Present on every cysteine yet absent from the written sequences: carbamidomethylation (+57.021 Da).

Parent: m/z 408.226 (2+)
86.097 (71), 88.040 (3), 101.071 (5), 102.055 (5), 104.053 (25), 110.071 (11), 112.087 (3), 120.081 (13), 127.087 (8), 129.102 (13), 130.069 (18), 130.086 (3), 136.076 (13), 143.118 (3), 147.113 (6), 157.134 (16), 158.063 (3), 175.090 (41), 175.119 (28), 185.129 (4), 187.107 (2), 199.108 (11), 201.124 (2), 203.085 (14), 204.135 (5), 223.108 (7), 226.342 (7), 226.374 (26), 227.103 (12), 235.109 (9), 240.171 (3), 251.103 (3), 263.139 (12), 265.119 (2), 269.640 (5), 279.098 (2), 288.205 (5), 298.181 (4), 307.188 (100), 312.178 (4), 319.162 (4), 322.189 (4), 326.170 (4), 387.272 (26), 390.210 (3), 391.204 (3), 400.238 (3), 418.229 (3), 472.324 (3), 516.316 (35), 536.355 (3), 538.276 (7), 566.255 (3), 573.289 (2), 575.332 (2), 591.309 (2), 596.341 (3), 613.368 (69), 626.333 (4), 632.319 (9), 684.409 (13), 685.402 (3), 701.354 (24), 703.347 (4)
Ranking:
  MAPEVIR, 0.50
  MAPEVLR, 0.50
The sequence fits with Ile and with Leu.
Measured neutral mass: 814.437 Da
Assignments (best match):
175.119: y1 +R
288.205: y2 +I
387.272: y3 +V
516.316: y4 +E
613.368: y5 +P
307.188: y5++
684.409: y6 +A
203.085: b2 +MA
596.341: y5-NH3
298.181: y5-H2O++
175.090: a2
199.108: int(PE-CO)
227.103: int(PE)
326.170: int(PEV)
86.097: imm(L/I)
102.055: imm(E)
104.053: imm(M)
112.087: imm(R-NH3)

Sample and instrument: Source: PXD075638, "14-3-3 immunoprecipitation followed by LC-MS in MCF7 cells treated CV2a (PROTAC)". The sample derives from Homo sapiens. Pan-14-3-3 antibody immunoprecipitation from 1 mg lysate on protein A/G magnetic beads, on-bead trypsin digestion, C18 desalting; nanoLC C18 50 cm, 68 min gradient, Orbitrap Exploris 480, DDA HCD positive mode. Protease used: trypsin. Recorded with HCD fragmentation (instrument: Orbitrap Exploris 480).